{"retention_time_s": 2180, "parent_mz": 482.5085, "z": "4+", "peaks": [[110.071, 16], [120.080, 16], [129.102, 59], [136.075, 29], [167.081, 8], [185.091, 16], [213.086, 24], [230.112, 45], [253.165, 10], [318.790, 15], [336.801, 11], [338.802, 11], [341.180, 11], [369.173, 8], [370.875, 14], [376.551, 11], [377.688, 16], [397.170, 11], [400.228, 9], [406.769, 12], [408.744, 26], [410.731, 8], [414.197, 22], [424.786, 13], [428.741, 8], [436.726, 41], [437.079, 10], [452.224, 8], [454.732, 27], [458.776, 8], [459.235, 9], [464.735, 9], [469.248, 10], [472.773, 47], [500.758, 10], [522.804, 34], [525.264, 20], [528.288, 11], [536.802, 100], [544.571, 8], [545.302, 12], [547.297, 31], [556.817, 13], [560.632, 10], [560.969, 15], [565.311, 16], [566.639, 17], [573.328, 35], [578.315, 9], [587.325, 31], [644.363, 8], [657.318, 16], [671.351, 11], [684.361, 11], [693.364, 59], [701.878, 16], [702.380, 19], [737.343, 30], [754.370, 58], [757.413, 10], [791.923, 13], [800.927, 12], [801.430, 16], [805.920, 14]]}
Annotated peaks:
m/z 136.075: imm Y
m/z 167.081: int PS-H2O
m/z 185.091: int PS
m/z 213.086: y2-NH3
m/z 230.112: y2
m/z 253.165: b2-NH3
m/z 341.180: int PDK
m/z 369.173: y7-NH3^2
m/z 377.688: y7^2
m/z 397.170: y4-NH3
m/z 400.228: b6-NH3^2
m/z 408.744: b6^2
m/z 414.197: y4
m/z 472.773: b7^2
m/z 525.264: y5-NH3
m/z 528.288: b8-NH3^2
m/z 536.802: b8^2
m/z 547.297: b4
m/z 566.639: b14^3
m/z 578.315: b9-H2O^2
m/z 587.325: b9^2
m/z 657.318: y6
m/z 684.361: b11-H2O^2
m/z 693.364: b11^2
m/z 737.343: y7-NH3
m/z 754.370: y7
m/z 757.413: b12^2
Best hit: LRYNIRQQTPDKPSPN
Match confidence: almost certain, 99%
Close rivals: none in contention
Modified residues: none | Elemental formula: C83H135N27O26 | Calculated mass: 1926.0072 Da | Precursor error: -1.2 ppm | Backbone bonds with an ion: 9 of 15 | Source protein: Cadherin-13 (CDH13, P55290) | Position in protein: 282-297 | Taxon: Homo sapiens | Order taken from the database: L1-N4, I5-R6, P13-S14, P15-N16

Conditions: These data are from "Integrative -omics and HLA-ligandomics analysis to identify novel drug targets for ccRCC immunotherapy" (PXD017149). The sample was sourced from Homo sapiens. HLA ligandomics of clear cell renal cell carcinoma tumors, paired non-tumor kidney tissue and benign tissues was used to find tumor-exclusive HLA-presented peptides. These were intersected with ccRCC-enriched pathway genes from transcriptomics to propose immunotherapy targets. The sample: material: tumor tissue; clinical group: clear cell renal cell carcinoma; extract: HLA class II peptides (Tü39 and L243 immunoprecipitation). These are peptides measured without any protease digest. The spectra come from LTQ Orbitrap, and fragmentation was by HCD.